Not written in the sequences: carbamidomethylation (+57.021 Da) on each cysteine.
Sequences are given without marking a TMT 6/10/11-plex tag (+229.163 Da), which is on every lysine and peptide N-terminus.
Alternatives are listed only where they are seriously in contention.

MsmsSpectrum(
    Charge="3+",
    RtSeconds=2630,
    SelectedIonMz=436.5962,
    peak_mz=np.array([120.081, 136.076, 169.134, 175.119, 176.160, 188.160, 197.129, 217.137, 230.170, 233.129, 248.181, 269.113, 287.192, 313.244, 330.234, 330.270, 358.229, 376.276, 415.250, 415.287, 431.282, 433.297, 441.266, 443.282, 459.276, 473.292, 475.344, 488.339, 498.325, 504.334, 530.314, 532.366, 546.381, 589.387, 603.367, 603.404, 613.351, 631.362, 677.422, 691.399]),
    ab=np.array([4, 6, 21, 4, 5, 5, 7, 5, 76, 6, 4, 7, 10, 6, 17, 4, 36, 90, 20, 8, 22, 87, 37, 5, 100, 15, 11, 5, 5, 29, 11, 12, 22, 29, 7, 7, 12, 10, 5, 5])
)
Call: GATPYGGVK - secure
Modified residues: only the fixed ones | Bonds covered: 7 of 8 | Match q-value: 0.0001 | From protein: Acetyl-CoA acetyltransferase, mitochondrial (Acat1, Q8QZT1) | Location: 163-171 | Organism: Mus musculus | Measured neutral mass: 1306.767 Da
Marked peaks: [(136.076, "imm. Y"), (230.170, "whole tag"), (287.192, "b1"), (330.234, "a2"), (358.229, "b2"), (376.276, "y1"), (431.282, "a3"), (441.266, "b3-H2O"), (459.276, "b3"), (475.344, "y2"), (532.366, "y3"), (589.387, "y4")]

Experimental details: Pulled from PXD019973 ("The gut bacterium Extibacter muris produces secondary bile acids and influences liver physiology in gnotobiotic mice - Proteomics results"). This one is from Mus musculus. Sample details: material: liver. Digestion of the proteins employed trypsin. The spectra were recorded on Q Exactive HF.